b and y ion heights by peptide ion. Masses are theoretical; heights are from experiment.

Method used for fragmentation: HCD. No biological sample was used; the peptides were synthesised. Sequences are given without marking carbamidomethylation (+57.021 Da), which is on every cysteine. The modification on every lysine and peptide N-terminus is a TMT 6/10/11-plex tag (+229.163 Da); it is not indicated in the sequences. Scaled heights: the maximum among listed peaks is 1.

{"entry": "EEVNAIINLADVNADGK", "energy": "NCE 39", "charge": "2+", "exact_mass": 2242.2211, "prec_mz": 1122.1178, "masses": [359.213,376.276,433.297,488.255,548.324,587.324,619.361,701.367,733.404,772.404,832.473,885.488,947.500,998.572,1018.537,1112.615,1131.621,1225.699,1245.664,1358.748,1411.763], "heights": [0.260,0.110,1.000,0.540,0.140,0.290,0.130,0.560,0.220,0.870,0.260,0.530,0.160,0.180,0.150,0.180,0.080,0.080,0.140,0.120,0.060], "ann": ["b1","y1","y2","b2","y3","b3","y4","b4","y5","b5","y6","b6","y7","b7","y8","b8","y9","b9","y10","y11","b11"]}

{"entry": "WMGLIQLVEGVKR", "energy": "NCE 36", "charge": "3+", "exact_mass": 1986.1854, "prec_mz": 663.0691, "masses": [175.119,344.737,416.250,515.335,547.290,579.364,604.311,635.906,688.467,717.396,720.959,786.479,817.509,830.480,907.044,958.538,1029.662,1071.622,1157.720,1170.691], "heights": [0.556,0.556,0.333,0.222,0.111,0.111,0.333,1.000,0.222,0.778,0.333,0.556,0.333,0.444,0.222,0.333,0.222,0.222,0.111,0.111], "ann": ["y1","y4++","b1","y7++","b2","y8++","b3","y9++","y4","b4","y11++","y12++","y5","b5","b12++","b6","y7","b7","y8","b8"]}

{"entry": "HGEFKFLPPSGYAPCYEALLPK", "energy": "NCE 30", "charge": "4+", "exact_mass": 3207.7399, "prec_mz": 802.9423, "masses": [237.168,376.276,473.328,586.413,602.848,607.003,630.682,659.390,699.497,707.916,716.376,770.534,770.731,799.958,813.745,828.469,837.424,899.576,910.001,945.519,1062.640,1074.061,1155.593,1204.688,1220.114,1255.633,1312.175,1317.772,1319.723], "heights": [0.050,0.100,1.000,0.180,0.030,0.020,0.050,0.320,0.070,0.030,0.030,0.050,0.020,0.020,0.130,0.060,0.060,0.020,0.190,0.810,0.020,0.080,0.020,0.010,0.020,0.070,0.020,0.060,0.020], "ann": ["y2++","y1","y2","y3","b6++","b12+++","b13+++","b7++","y4","b8++","b15+++","y5","b16+++","b10++","b17+++","b11++","b18+++","y6","b12++","b13++","y7","b15++","b16++","b6","b17++","b18++","b19++","b7","y9"]}